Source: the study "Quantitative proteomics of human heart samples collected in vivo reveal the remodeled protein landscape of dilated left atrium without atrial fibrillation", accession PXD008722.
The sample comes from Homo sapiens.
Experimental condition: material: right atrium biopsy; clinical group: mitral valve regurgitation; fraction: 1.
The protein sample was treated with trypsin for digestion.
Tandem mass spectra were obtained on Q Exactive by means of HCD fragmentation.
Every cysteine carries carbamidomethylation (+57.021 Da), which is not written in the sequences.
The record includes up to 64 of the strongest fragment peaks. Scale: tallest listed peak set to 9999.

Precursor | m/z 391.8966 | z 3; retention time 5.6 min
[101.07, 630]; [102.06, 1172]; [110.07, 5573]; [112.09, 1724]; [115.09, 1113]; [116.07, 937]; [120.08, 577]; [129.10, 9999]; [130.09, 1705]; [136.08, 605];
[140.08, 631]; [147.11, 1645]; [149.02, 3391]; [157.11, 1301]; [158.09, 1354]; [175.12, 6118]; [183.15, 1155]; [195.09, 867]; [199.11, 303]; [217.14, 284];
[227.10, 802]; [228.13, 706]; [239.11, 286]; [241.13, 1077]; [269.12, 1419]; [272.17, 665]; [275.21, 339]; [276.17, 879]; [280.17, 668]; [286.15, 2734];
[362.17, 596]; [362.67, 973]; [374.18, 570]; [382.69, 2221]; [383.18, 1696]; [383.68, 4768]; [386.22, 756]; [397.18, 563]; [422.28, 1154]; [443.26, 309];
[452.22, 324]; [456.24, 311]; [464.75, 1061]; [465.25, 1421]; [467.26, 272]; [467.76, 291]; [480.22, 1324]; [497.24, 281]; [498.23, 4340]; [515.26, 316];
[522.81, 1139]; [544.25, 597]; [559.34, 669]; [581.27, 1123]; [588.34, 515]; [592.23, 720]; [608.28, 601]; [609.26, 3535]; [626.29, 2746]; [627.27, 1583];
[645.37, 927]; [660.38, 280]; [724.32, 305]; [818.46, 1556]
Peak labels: Imm-Q (101.07) | Imm-H (110.07) | Imm-F (120.08) | y1-H2O (129.10) | y1-NH3 (130.09) | y1 (147.11) | y2 (275.21) | y4++ (280.17) | p-NH3+++ (386.22) | y3 (422.28) | b4 (443.26) | y8-H2O++ (464.75) | y8-NH3++ (465.25) | y4 (559.34) | y5 (660.38) | y7 (818.46)
Sequence: KVQSATHFKK
Certainty: 0.99
Modified residues: none
Precursor error: +1.2 ppm
Bonds covered: 7 of 9
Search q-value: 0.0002
Observed mass: 1172.668 Da